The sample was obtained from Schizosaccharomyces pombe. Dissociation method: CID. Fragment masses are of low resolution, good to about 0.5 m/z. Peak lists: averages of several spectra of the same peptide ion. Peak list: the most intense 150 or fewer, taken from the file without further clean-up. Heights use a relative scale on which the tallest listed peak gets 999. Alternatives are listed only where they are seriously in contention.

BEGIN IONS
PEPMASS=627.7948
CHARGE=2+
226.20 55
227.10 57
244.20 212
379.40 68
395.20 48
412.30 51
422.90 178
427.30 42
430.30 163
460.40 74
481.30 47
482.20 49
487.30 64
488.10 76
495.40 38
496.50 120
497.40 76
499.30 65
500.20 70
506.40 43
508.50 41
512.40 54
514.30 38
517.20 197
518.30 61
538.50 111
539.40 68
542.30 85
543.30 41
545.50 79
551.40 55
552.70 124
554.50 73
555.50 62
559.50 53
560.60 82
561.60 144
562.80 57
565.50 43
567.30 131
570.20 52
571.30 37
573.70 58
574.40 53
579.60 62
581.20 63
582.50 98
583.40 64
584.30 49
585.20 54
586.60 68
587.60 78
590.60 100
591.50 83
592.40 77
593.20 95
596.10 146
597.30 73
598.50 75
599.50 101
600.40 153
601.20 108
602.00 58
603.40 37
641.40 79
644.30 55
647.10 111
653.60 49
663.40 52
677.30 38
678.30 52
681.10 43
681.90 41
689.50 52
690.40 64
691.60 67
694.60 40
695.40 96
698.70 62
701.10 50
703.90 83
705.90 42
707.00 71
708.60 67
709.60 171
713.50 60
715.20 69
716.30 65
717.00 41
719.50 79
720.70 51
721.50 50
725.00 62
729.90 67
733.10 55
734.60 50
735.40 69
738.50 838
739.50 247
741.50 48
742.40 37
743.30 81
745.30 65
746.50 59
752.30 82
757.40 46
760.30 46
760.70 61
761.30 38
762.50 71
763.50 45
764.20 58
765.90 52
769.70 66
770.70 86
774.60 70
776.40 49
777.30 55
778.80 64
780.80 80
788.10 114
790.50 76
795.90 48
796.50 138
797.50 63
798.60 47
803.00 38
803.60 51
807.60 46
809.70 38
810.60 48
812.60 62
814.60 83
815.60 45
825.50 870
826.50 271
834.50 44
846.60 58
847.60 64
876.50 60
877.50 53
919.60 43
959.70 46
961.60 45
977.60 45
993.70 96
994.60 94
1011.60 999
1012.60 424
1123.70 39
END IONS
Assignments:
226.20,b2-H2O
244.20,b2
412.30,b3-H2O
430.30,b3
499.30,b4-H2O
517.20,b4
518.30,b4 iso1
542.30,y4
543.30,y4 iso1
641.40,y5
695.40,b6-H2O
713.50,b6
738.50,y6
739.50,y6 iso1
825.50,y7
826.50,y7 iso1
876.50,b7
977.60,b8
1011.60,y8
1012.60,y8 iso1
First choice: DQWSPVYTMK (high)
PTMs: none | Cleavages seen: 7 of 9